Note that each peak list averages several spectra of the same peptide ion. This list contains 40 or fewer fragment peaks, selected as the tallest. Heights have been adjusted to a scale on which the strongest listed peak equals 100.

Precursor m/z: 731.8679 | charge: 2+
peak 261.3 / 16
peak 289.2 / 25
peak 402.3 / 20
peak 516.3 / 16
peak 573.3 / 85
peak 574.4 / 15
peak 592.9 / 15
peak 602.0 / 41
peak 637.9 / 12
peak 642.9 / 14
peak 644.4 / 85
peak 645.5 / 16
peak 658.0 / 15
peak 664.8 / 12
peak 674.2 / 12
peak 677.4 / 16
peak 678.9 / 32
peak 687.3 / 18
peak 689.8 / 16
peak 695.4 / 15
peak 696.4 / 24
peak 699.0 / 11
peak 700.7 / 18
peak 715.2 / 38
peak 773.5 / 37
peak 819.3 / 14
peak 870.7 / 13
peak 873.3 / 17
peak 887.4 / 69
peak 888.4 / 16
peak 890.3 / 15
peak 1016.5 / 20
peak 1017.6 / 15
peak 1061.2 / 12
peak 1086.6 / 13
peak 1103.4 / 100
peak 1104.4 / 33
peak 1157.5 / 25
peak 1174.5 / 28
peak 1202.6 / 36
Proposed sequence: FLVSENEAGNINR, 0.99
PTMs: none; Molecular formula: C62H99N19O22; Calculated monoisotopic mass: 1461.7212 Da; Share of listed intensity explained: 72%; Bonds covered: 10 of 12; Protein: Multisite-specific tRNA:(cytosine-C(5))-methyltransferase trm4b (trm4b, O13935); Order not fixed by the main ion series: F1-L2, N12-R13
Peak assignments:
289.2 → y2 +NR
402.3 → y3 +I
516.3 → y4 +N
573.3 → y5 +G
644.4 → y6 +A
773.5 → y7 +E
887.4 → y8 +N
1016.5 → y9 +E
1103.4 → y10 +S
1202.6 → y11 +V
602.0 → y11(2+)
261.3 → b2 +FL
819.3 → b7
890.3 → b8 +A
1174.5 → b11 +GNI
1086.6 → y10-NH3
592.9 → y11-H2O(2+)
1157.5 → b11-NH3
574.4 → y5 iso1
645.5 → y6 iso1
888.4 → y8 iso1
1017.6 → y9 iso1
1104.4 → y10 iso1

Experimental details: The specimen is from Schizosaccharomyces pombe. The peptide ions were fragmented by CID. Fragments were measured at unit resolution, so match them within 0.5 m/z.